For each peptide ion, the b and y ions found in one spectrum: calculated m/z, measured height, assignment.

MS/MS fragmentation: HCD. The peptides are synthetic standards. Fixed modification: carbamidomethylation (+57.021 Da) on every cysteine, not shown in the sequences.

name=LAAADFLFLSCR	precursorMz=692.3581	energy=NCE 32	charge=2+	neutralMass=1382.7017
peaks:
- m/z 682.334 (I=100) "y5"
- m/z 185.128 (I=89) "b2"
- m/z 175.119 (I=66) "y1"
- m/z 1199.588 (I=60) "y10"
- m/z 795.418 (I=56) "y6"
- m/z 942.487 (I=49) "y7"
- m/z 256.166 (I=47) "b3"
- m/z 535.266 (I=39) "y4"
- m/z 1057.514 (I=39) "y8"
- m/z 422.182 (I=37) "y3"
- m/z 1270.625 (I=34) "y11"
- m/z 1128.551 (I=34) "y9"

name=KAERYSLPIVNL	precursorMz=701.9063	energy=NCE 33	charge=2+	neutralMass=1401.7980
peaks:
- m/z 473.261 (I=100) "b8^2"
- m/z 529.803 (I=52) "b9^2"
- m/z 246.145 (I=43) "y2"
- m/z 848.462 (I=37) "b7"
- m/z 1058.599 (I=31) "b9"
- m/z 579.338 (I=19) "b10^2"
- m/z 1157.668 (I=17) "b10"
- m/z 424.735 (I=17) "b7^2"
- m/z 200.139 (I=12) "b2"
- m/z 132.102 (I=10) "y1"
- m/z 555.350 (I=10) "y5"
- m/z 345.213 (I=10) "y3"
- m/z 636.359 (I=7) "b11^2"
- m/z 735.378 (I=5) "b6"
- m/z 485.283 (I=4) "b4"
- m/z 945.515 (I=4) "b8"
- m/z 648.346 (I=2) "b5"
- m/z 329.182 (I=2) "b3"
- m/z 368.193 (I=1) "b6^2"
- m/z 1203.673 (I=1) "y10"
- m/z 1274.710 (I=1) "y11"
- m/z 668.434 (I=1) "y6"
- m/z 1271.711 (I=1) "b11"

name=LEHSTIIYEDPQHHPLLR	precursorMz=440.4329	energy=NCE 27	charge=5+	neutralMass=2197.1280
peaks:
- m/z 499.288 (I=100) "y8^2"
- m/z 702.855 (I=67) "y11^2"
- m/z 621.323 (I=55) "y10^2"
- m/z 498.340 (I=49) "y4"
- m/z 556.802 (I=46) "y9^2"
- m/z 468.905 (I=44) "y11^3"
- m/z 333.195 (I=43) "y8^3"
- m/z 568.273 (I=34) "b5"
- m/z 681.357 (I=30) "b6"
- m/z 249.674 (I=26) "y4^2"
- m/z 635.399 (I=23) "y5"
- m/z 386.732 (I=18) "y6^2"
- m/z 380.193 (I=14) "b3"
- m/z 794.441 (I=13) "b7"
- m/z 506.600 (I=13) "y12^3"
- m/z 772.458 (I=11) "y6"
- m/z 175.119 (I=9) "y1"
- m/z 401.287 (I=7) "y3"
- m/z 371.537 (I=6) "y9^3"
- m/z 450.762 (I=6) "y7^2"
- m/z 759.397 (I=5) "y12^2"
- m/z 467.225 (I=5) "b4"
- m/z 288.203 (I=5) "y2"
- m/z 414.551 (I=5) "y10^3"
- m/z 243.134 (I=4) "b2"
- m/z 479.256 (I=2) "b8^2"
- m/z 284.640 (I=2) "b5^2"